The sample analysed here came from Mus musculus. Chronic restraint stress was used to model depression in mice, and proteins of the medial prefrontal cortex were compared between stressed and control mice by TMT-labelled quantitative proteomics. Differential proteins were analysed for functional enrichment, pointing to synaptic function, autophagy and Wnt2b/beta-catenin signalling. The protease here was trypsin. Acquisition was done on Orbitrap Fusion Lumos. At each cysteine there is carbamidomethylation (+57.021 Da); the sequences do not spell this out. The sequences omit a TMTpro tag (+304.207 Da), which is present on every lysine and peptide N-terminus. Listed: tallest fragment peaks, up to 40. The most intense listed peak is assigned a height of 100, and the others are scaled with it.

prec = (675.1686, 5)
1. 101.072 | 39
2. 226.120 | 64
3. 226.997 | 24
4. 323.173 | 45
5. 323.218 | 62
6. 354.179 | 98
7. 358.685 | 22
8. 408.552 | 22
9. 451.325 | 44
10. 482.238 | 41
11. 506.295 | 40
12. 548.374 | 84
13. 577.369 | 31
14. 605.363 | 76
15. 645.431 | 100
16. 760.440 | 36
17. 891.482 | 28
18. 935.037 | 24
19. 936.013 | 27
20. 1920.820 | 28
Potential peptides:
1. GSGVAQSPQQQPQQQPPQPQQPTPPK | 60%
Neutral mass: 3370.807 Da
Peak identities:
1. 101.072 | 39 "Imm-Q"
2. 226.120 | 64 "int(PQ)"
3. 226.997 | 24 "unknown"
4. 323.173 | 45 "int(QPP)"
5. 323.218 | 62 "y3 2+"
6. 354.179 | 98 "int(PQQ)"
7. 358.685 | 22 "unknown"
8. 408.552 | 22 "unknown"
9. 451.325 | 44 "y1"
10. 482.238 | 41 "int(PQQQ)"
11. 506.295 | 40 "b3"
12. 548.374 | 84 "y2"
13. 577.369 | 31 "a4"
14. 605.363 | 76 "b4"
15. 645.431 | 100 "y3"
16. 760.440 | 36 "unknown"
17. 891.482 | 28 "b7"
18. 935.037 | 24 "unknown"
19. 936.013 | 27 "unknown"
20. 1920.820 | 28 "unknown"